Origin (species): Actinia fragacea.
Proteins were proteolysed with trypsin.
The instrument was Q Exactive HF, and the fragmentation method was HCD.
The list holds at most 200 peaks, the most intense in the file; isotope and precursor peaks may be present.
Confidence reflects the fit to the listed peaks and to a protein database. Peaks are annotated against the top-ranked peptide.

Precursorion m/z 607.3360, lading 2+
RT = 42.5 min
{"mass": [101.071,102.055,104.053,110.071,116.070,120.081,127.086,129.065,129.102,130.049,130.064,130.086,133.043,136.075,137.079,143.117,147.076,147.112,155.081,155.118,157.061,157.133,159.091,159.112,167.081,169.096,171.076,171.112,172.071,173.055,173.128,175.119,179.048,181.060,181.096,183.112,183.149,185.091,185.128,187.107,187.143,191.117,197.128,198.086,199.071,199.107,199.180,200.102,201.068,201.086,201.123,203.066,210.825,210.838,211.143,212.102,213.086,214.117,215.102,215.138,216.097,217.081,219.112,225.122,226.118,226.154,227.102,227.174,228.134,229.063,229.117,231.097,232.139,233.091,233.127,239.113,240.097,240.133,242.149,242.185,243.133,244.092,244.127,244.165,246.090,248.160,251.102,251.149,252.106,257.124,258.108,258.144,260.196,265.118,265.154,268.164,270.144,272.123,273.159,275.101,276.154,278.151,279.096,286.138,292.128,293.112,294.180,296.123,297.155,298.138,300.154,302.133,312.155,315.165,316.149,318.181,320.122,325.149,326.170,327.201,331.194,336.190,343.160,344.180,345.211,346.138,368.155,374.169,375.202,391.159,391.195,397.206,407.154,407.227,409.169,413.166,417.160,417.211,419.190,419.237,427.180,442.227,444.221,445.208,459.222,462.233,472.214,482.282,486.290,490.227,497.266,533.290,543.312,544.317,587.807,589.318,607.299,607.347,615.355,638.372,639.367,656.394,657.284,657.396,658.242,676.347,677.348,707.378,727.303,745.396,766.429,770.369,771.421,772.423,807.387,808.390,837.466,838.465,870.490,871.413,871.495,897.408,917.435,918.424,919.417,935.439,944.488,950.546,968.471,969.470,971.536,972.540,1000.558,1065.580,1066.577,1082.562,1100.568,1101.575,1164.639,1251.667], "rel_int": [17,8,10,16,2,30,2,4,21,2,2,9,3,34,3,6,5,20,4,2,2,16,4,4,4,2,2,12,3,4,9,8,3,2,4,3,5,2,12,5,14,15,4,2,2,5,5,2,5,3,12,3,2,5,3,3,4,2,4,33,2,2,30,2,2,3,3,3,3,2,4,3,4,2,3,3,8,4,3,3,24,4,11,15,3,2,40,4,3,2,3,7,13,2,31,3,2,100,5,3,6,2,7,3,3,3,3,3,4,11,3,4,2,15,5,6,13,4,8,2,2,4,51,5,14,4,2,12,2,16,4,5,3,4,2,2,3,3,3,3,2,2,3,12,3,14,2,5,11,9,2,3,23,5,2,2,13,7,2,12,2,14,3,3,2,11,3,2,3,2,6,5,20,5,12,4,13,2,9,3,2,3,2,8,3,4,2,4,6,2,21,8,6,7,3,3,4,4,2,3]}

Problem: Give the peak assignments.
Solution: 147.112 y1, 276.154 y2, 486.290 y4, 543.312 y5, 656.394 y6, 771.421 y7, 870.490 y8, 971.536 y9, 243.133 b2, 344.180 b3, 129.102 y1-H2O, 130.086 y1-NH3, 258.144 y2-H2O, 639.367 y6-NH3, 1082.562 y10-H2O, 225.122 b2-H2O, 326.170 b3-H2O, 215.138 a2, 102.055 imm E, 544.317 y5 iso1, 657.396 y6 iso1, 772.423 y7 iso1, 871.495 y8 iso1, 972.540 y9 iso1

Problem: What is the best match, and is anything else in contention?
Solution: IETVDIGPIEK
Confidence: almost certain

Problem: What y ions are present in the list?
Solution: y1, y2, y4, y5, y6, y7, y8 and y9.

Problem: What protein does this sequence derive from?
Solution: Uncharacterized protein LOC116290008 (LOC116290008, A0A6P8H8T6, Actinia tenebrosa), residues 837 to 847.

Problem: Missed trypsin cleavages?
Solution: The peptide contains none.

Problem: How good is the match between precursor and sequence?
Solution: A theoretical m/z of 607.3374 puts the error at -2.2 ppm.